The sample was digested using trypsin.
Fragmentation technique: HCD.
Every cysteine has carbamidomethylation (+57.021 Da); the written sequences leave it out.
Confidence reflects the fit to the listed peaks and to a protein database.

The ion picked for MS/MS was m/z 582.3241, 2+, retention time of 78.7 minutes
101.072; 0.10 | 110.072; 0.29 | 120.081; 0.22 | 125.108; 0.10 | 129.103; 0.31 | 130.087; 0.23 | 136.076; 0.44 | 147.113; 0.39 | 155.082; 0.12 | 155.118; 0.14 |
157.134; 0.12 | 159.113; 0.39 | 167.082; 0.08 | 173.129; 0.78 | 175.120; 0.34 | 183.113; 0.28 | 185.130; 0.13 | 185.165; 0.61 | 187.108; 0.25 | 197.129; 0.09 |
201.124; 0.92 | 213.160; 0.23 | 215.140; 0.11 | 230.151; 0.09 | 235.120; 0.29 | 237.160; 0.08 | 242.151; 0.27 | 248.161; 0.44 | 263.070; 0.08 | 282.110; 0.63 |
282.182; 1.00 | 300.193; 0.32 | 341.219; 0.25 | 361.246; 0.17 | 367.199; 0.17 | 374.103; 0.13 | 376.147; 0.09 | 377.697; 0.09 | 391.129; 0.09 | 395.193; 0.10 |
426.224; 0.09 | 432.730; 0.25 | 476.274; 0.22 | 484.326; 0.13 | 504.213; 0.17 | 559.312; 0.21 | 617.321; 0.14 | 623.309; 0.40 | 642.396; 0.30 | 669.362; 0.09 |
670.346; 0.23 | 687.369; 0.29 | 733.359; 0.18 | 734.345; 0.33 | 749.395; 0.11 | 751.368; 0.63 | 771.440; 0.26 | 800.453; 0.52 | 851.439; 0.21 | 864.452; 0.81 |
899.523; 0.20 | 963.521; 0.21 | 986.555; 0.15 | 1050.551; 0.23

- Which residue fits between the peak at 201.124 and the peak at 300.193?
  Observed difference: 99.069. Matching residue: valine (V). Residue mass: 99.068.

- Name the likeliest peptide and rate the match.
  LSVLQM[+15.9949]DITK (confidence 99%)

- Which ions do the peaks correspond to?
  101.072: immonium Q | 129.103: y_1-H2O | 130.087: y_1-NH3 | 147.113: y_1 | 159.113: internal SV-CO | 173.129: a_2 | 183.113: b_2-H2O | 185.165: internal VL-CO | 187.108: internal SV | 197.129: internal IT-H2O | 201.124: b_2 | 213.160: internal VL | 215.140: internal IT | 230.151: y_2-H2O | 242.151: internal LQ | 248.161: y_2 | 263.070: internal M[+15.9949]D | 282.182: b_3-H2O | 300.193: b_3 | 341.219: internal VLQ | 361.246: y_3 | 391.129: internal QM[+15.9949]D | 432.730: y_7++ | 476.274: y_4 | 504.213: internal LQM[+15.9949]D | 559.312: y_5-CH4SO | 623.309: y_5 | 687.369: y_6-CH4SO | 733.359: y_6-H2O | 734.345: y_6-NH3 | 751.368: y_6 | 800.453: y_7-CH4SO | 864.452: y_7 | 899.523: y_8-CH4SO | 963.521: y_8 | 986.555: y_9-CH4SO | 1050.551: y_9

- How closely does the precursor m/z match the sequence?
  The computed m/z is 582.3207; the error is therefore +5.9 ppm.

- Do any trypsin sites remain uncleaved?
  It has none.